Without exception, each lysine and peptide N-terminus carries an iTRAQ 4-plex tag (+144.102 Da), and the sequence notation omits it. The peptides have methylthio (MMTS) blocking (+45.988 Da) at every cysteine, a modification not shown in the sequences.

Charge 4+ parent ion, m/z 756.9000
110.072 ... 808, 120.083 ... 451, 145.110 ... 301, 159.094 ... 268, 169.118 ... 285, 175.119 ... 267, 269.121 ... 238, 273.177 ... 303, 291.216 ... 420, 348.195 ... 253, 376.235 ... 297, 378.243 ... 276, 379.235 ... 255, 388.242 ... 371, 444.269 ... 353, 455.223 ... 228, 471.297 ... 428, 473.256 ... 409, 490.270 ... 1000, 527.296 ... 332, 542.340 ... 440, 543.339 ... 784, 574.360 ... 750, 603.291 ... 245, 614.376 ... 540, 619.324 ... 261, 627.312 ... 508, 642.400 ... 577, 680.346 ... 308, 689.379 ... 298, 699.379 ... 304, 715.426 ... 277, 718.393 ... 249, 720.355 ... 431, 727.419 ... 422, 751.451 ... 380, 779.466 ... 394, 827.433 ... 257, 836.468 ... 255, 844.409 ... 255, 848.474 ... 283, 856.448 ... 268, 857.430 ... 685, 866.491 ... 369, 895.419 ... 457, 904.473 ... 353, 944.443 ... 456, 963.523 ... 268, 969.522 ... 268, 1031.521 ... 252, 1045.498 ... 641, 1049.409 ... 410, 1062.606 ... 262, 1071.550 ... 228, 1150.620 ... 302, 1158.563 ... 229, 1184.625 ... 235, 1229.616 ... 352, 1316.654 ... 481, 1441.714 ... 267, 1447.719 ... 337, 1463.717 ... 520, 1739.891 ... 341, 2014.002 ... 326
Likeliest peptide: RIEVHSPVLSDAIFSALTSHTEPAFR, probability 0.99
Theoretical neutral mass: 3023.5951 Da | Precursor mass error: -8.0 ppm | Share of listed intensity explained: 46% | Organism: Acidithiobacillus ferrooxidans | Precursor neutral mass: 3023.571 Da | Order not shown by the fragments: R1-E3, L9-D11, A12-I13, P23-F25
Labelled peaks: y4 (490.270) | H immonium (110.072) | b3 (543.339) | y7 (857.430) | y9 (1045.498) | b4 (642.400) | y13 (1463.717) | y12 (1316.654) | y8 (944.443) | F immonium (120.083) | y6 (720.355) | y4-NH3 (473.256) | b5 (779.466) | b6 (866.491) | y11 (1229.616) | whole tag (145.110) | b11++ (689.379) | b6-H2O (848.474) | b7 (963.523) | y1 (175.119) | b8 (1062.606) | y5 (619.324) | y19++ (1031.521) | y10 (1158.563) | y20-NH3++ (1071.550)

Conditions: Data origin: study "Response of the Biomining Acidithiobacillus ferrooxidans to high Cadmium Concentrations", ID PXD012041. The sample comes from Acidithiobacillus ferrooxidans ATCC 53993. Recorded for this sample: strain: ATCC 53993; material: cells; itraq mix: control (114), adapted to 100 mM CdSO4 (115), 60 min shock in 75 mM CdSO4 (116). Enzyme: trypsin. The measurements were made on TripleTOF 5600.